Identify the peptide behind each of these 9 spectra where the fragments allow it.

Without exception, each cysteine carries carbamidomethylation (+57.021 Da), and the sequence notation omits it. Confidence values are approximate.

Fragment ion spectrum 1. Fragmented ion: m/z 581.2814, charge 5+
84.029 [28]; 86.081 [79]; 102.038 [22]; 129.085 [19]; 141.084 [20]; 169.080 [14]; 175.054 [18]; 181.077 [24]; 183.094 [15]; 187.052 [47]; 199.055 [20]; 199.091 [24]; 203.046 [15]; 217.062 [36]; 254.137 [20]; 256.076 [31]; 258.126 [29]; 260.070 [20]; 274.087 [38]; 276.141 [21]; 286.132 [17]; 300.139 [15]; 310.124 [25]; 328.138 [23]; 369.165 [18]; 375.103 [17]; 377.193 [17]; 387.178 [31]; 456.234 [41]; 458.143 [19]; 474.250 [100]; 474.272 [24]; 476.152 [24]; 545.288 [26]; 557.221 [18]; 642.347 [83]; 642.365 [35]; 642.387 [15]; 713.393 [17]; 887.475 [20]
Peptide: DSGDTVQVGEIIGTISEGAGESSAPAPTEK
ID confidence: 60%
Interpreted peaks: 474.250: y4, 642.347: y6, 545.288: y5, 458.143: b5-H2O, 557.221: b6-H2O, 713.393: y7

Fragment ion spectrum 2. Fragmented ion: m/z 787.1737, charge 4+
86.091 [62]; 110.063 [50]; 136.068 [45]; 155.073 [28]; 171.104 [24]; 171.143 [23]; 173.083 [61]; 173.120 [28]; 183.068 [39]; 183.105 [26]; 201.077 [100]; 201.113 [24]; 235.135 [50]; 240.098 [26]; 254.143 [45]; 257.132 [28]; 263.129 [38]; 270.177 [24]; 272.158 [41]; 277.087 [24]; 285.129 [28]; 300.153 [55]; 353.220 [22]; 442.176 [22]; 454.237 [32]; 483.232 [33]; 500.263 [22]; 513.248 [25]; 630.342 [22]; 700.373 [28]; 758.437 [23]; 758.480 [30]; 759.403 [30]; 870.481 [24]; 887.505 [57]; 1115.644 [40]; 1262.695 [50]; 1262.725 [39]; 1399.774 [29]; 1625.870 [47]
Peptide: EAVVTTSSLTGIVYVPEHFIDEIRNEVK
ID confidence: 60%
Interpreted peaks: 887.505: y7, 300.153: b3, 1262.695: y10, 272.158: a3, 700.373: y11²⁺, 513.248: internal-HFID, 870.481: y7-NH3, 758.437: y6, 500.263: b5

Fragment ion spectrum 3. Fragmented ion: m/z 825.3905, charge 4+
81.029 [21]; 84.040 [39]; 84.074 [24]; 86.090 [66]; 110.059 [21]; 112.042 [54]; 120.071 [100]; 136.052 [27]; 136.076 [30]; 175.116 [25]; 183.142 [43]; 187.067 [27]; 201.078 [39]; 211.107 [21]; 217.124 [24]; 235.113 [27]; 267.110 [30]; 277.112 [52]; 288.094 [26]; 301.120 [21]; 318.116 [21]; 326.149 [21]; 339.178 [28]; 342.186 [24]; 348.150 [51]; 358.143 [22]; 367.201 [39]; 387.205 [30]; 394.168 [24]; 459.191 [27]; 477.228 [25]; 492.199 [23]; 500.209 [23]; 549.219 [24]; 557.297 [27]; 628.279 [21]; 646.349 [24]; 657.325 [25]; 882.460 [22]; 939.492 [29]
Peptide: EAFEACMPIFSLMGENIQYQGPAGSGQHTK
ID confidence: 60%
Interpreted peaks: 348.150: b3, 136.076: imm(Y), 459.191: b4-H2O, 657.325: y6, 882.460: y9

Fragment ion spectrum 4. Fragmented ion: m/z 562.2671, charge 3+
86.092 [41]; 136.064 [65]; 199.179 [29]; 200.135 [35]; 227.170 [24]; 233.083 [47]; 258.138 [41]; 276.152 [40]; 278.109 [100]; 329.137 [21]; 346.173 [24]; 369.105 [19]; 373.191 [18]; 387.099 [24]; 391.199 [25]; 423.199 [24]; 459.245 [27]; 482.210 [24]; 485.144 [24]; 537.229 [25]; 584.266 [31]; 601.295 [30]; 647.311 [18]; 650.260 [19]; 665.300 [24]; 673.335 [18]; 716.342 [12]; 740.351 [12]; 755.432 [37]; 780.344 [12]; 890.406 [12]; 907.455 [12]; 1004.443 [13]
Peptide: YNIILSNSDQNM(ox)EK
ID confidence: 90%
Interpreted peaks: 278.109: b2, 276.152: y2, 601.295: y5-CH4SO, 391.199: b3, 537.229: y4, 423.199: y3, 665.300: y5, 373.191: b3-H2O

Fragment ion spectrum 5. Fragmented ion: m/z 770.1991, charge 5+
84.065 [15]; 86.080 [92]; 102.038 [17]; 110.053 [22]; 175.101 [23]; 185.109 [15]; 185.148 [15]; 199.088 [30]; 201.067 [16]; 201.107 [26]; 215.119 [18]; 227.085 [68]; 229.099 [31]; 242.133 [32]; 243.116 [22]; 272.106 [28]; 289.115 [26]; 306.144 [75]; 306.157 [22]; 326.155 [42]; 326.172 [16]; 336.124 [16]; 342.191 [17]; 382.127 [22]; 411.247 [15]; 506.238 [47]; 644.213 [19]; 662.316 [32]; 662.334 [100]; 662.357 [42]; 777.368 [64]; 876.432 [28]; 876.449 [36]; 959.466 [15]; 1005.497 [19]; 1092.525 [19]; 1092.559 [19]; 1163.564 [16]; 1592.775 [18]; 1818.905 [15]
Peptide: M(ox)DHEDTHLGKVEIAPEVIEVIAGIAASEVDGVAEMR
ID confidence: 60%
Interpreted peaks: 662.334: y6, 777.368: y7, 506.238: y4, 876.432: y8, 306.157: y2, 382.127: b3-H2O, 644.213: b5, 1092.525: y10, 1592.775: b14, 326.172: internal-PEV, 1163.564: y11, 959.466: b17²⁺

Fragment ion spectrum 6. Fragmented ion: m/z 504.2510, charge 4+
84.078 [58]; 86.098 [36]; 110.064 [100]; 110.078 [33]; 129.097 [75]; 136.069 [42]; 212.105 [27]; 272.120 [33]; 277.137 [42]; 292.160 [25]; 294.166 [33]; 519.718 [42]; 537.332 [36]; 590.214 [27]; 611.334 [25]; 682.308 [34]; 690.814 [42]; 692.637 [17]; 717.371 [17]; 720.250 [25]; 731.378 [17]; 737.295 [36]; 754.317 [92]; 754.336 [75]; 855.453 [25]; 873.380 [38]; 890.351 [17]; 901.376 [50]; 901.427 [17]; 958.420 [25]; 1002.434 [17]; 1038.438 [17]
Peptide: RHSGSNDFHIDNPVYKK
ID confidence: 90%
Interpreted peaks: 754.317: b7, 901.376: b8, 519.718: b9²⁺, 277.137: b2-NH3, 690.814: b12²⁺, 873.380: a8, 86.098: imm(L/I), 537.332: y4, 737.295: b7-NH3, 294.166: b2, 1038.438: b9

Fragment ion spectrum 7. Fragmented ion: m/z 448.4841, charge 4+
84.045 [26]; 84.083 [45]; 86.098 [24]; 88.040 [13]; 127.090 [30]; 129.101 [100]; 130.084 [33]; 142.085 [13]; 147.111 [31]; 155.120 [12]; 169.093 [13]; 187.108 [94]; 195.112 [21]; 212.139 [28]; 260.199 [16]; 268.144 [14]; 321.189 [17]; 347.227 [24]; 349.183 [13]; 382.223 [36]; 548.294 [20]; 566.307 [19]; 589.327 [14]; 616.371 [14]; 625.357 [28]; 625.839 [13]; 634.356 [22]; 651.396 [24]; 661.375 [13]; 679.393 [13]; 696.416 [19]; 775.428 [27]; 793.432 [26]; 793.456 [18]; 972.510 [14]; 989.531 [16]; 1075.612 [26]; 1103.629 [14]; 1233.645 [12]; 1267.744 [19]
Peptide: DVT(ph)KPQRPSLNQSIK
ID confidence: 60%
Alternatives: DVTKPQRPS(ph)LNQSIK (confidence 30%)
The site of the modification is ambiguous.
Interpreted peaks for the first candidate: 129.101: y1-H2O, 187.108: a2, 130.084: y1-NH3, 147.111: y1, 84.045: imm(Q-NH3), 86.098: imm(L/I), 347.227: y3, 634.356: y11²⁺, 589.327: y5, 88.040: a1, 625.839: y11-NH3²⁺

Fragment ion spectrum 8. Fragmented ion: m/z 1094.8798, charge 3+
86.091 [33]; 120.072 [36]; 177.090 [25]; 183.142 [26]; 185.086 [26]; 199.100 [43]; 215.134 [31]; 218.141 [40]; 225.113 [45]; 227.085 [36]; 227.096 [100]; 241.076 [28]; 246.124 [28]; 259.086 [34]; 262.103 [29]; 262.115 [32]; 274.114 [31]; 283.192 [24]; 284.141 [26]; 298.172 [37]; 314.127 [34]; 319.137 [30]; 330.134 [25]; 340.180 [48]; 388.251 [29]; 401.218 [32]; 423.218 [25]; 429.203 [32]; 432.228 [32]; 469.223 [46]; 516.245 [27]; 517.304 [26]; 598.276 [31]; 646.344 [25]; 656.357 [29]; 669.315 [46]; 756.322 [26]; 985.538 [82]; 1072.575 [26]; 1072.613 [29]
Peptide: ELGFNLVGYGCTTCIGNSGPLSPEIEEAVAK
ID confidence: 60%
Interpreted peaks: 985.538: y9, 388.251: y4, 517.304: y5, 646.344: y6

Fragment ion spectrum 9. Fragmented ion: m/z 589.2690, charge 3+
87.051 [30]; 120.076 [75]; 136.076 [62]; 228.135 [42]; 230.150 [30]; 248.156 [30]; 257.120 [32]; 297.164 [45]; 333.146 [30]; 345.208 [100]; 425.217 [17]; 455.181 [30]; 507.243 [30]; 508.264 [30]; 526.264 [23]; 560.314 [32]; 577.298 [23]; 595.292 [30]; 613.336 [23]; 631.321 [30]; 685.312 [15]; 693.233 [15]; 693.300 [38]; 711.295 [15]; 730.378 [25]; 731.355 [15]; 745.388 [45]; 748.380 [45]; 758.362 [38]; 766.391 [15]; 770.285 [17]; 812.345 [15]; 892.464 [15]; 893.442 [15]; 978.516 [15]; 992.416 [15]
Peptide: RASQTSY(ph)FNANTPTK
ID confidence: 55%
Alternatives: RAS(ph)QTSYFNANTPTK (confidence 20%); RASQTS(ph)YFNANTPTK (confidence 10%); RASQT(ph)SYFNANTPTK (confidence 5%)
The site of the modification is ambiguous.
Interpreted peaks for the first candidate: 345.208: y3, 136.076: imm(Y), 297.164: b3-H2O, 745.388: y7, 560.314: y5, 230.150: y2-H2O, 248.156: y2, 631.321: b6, 613.336: y6-H2O, 526.264: b5-H2O, 711.295: b12²⁺, 892.464: y8

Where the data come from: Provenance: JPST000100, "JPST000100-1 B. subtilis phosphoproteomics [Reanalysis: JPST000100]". Derived from Bacillus subtilis. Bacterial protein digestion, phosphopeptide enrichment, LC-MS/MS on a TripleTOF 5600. The proteins were cleaved with trypsin. Acquisition instrument: TripleTOF 5600.